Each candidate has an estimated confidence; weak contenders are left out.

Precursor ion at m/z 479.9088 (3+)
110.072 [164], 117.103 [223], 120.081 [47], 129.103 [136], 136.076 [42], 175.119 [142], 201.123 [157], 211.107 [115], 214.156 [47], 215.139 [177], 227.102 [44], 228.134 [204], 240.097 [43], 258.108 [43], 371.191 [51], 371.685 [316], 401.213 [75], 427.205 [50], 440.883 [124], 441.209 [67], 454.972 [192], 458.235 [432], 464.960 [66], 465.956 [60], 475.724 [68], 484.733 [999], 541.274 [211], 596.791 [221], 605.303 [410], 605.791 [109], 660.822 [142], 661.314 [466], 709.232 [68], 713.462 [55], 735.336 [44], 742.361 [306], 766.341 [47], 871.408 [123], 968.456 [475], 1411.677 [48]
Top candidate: VQQ[Deamidated]LPEHFGPER - 0.99
PTMs: deamidation on Q3
Monoisotopic mass: 1436.7048 Da
Precursor mass error: -0.2 ppm
Intensity explained: 78%
Bond coverage: 9 of 11
From protein: Sex comb on midleg-like protein 4 (SCML4, Q8N228)
Protein positions: 115-126
Taxon: Homo sapiens
Observed mass: 1436.705 Da
Residues whose order the peaks leave open: V1-Q2, P10-E11
Labelled peaks: 110.07 -> immonium H | 120.08 -> immonium F | 175.12 -> y1 | 211.11 -> b2-NH3 | 227.10 -> PE internal | 228.13 -> b2 | 258.11 -> QQ[Deamidated] internal | 371.19 -> QQ[Deamidated]L internal | 371.69 -> y6²⁺ | 401.21 -> y3 | 427.21 -> y7-H2O²⁺ | 441.21 -> y4-NH3 | 458.24 -> y4 | 475.72 -> y8-H2O²⁺ | 484.73 -> y8²⁺ | 541.27 -> y9²⁺ | 596.79 -> y10-H2O²⁺ | 605.30 -> y5 | 605.79 -> y10²⁺ | 660.82 -> y11-H2O²⁺ | 661.31 -> y11-NH3²⁺ | 742.36 -> y6 | 871.41 -> y7 | 968.46 -> y8

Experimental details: The specimen is from Homo sapiens. Proteolysis was carried out with trypsin. These are HCD spectra.